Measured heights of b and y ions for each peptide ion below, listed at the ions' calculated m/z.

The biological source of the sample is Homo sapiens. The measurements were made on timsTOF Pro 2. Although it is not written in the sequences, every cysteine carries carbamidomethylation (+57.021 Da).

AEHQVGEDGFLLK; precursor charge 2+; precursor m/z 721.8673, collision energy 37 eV
• 260.197 54.9 "y(2)"
• 338.146 60.1 "b(3)"
• 466.204 76.5 "b(4)"
• 565.273 41.8 "b(5)"
• 577.371 57.3 "y(5)"
• 622.294 46.9 "b(6)"
• 692.398 31.0 "y(6)"
• 751.337 72.8 "b(7)"
• 821.440 71.3 "y(7)"
• 866.364 36.2 "b(8)"
• 878.462 86.9 "y(8)"
• 923.385 21.1 "b(9)"
• 977.530 100.0 "y(9)"
• 1070.454 42.7 "b(10)"
• 1105.589 100.0 "y(10)"
• 1183.538 52.1 "b(11)"
• 1242.648 39.4 "y(11)"
• 1296.622 5.2 "b(12)"

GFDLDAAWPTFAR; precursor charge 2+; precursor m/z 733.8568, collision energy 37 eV
• 591.325 52.5 "y(5)"
• 690.309 21.2 "b(7)"
• 777.404 100.0 "y(6)"
• 848.441 18.5 "y(7)"
• 876.389 25.2 "b(8)"
• 919.478 43.1 "y(8)"
• 1034.505 41.7 "y(9)"
• 1147.589 3.4 "y(10)"
• 1262.616 20.9 "y(11)"

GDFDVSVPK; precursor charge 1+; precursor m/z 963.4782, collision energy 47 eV
• 430.266 54.5 "y(4)"
• 529.334 100.0 "y(5)"
• 534.219 28.2 "b(5)"
• 621.251 10.0 "b(6)"
• 720.320 59.1 "b(7)"

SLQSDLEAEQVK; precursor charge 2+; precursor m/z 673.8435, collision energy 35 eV
• 329.182 100.0 "b(3)"
• 374.240 55.5 "y(3)"
• 574.320 66.5 "y(5)"
• 703.362 11.0 "y(6)"
• 816.446 41.5 "y(7)"
• 931.473 44.5 "y(8)"
• 973.447 56.7 "b(9)"
• 1018.505 87.2 "y(9)"
• 1146.564 44.5 "y(10)"
• 1200.574 82.9 "b(11)"

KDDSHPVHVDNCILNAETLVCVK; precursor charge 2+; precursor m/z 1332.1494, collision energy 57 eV
• 505.280 52.9 "y(4)"
• 583.247 68.8 "b(5)"
• 680.300 84.1 "b(6)"
• 719.412 100.0 "y(6)"
• 779.368 35.9 "b(7)"
• 919.492 41.2 "y(8)"
• 1015.496 26.5 "b(9)"

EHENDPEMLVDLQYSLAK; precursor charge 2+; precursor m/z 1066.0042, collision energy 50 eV
• 331.234 99.1 "y(3)"
• 418.266 100.0 "y(4)"
• 625.221 96.3 "b(5)"
• 709.388 71.3 "y(6)"
• 937.499 46.3 "y(8)"
• 1095.441 96.3 "b(9)"
• 1506.787 32.4 "y(13)"

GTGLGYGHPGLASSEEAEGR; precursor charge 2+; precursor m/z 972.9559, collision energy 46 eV
• 432.220 98.2 "y(4)"
• 549.267 80.5 "b(6)"
• 743.347 74.3 "b(8)"
• 864.369 84.1 "y(8)"
• 935.406 63.7 "y(9)"
• 1105.512 18.6 "y(11)"
• 1202.565 100.0 "y(12)"

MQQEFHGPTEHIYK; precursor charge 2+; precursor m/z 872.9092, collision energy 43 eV
• 388.165 74.6 "b(3)"
• 517.208 50.7 "b(4)"
• 560.319 100.0 "y(4)"
• 944.484 56.0 "y(8)"
• 1056.457 35.8 "b(9)"
• 1081.542 70.2 "y(9)"
• 1228.611 48.5 "y(10)"
• 1322.558 41.8 "b(11)"

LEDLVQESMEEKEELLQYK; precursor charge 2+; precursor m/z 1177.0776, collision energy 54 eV
• 310.176 46.2 "y(2)"
• 358.161 65.1 "b(3)"
• 438.235 52.8 "y(3)"
• 471.245 35.4 "b(4)"
• 551.319 100.0 "y(4)"
• 570.313 54.2 "b(5)"
• 793.445 34.0 "y(6)"
• 914.447 52.3 "b(8)"
• 1045.487 38.7 "b(9)"
• 1179.626 9.4 "y(9)"
• 1303.572 26.0 "b(11)"

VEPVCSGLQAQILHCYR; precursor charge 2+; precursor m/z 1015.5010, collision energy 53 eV
• 338.182 60.1 "y(2)"
• 498.213 100.0 "y(3)"
• 635.272 41.1 "y(4)"
• 672.302 45.6 "b(6)"
• 748.356 49.4 "y(5)"
• 861.440 35.4 "y(6)"
• 970.466 36.7 "b(9)"
• 989.499 58.8 "y(7)"
• 1041.503 40.5 "b(10)"
• 1060.536 18.4 "y(8)"

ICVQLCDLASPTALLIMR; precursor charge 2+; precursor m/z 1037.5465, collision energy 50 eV
• 306.159 100.0 "y(2)"
• 532.328 64.6 "y(4)"
• 614.333 61.4 "b(5)"
• 914.549 47.2 "y(8)"
• 1001.581 33.9 "y(9)"
• 1002.475 16.5 "b(8)"
• 1072.618 34.6 "y(10)"
• 1300.729 44.9 "y(12)"
• 1460.760 52.7 "y(13)"
• 1701.903 37.8 "y(15)"

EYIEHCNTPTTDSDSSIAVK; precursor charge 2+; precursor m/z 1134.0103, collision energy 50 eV
• 246.181 78.6 "y(2)"
• 293.113 100.0 "b(2)"
• 535.240 72.9 "b(4)"
• 604.366 70.5 "y(6)"
• 672.299 60.4 "b(5)"
• 921.452 37.1 "y(9)"
• 1220.600 56.0 "y(12)"
• 1245.521 18.9 "b(10)"
• 1321.648 39.6 "y(13)"

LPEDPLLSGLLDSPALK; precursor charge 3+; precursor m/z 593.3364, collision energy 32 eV
• 428.287 45.4 "y(4)"
• 428.761 40.8 "y(8)²⁺"
• 455.214 35.4 "b(4)"
• 515.319 31.5 "y(5)"
• 552.266 100.0 "b(5)"
• 630.346 31.2 "y(6)"
• 665.350 27.7 "b(6)"
• 743.430 51.9 "y(7)"
• 778.435 36.9 "b(7)"
• 856.514 27.7 "y(8)"
• 913.535 34.2 "y(9)"
• 922.488 27.7 "b(9)"
• 1000.567 40.0 "y(10)"
• 1035.572 21.9 "b(10)"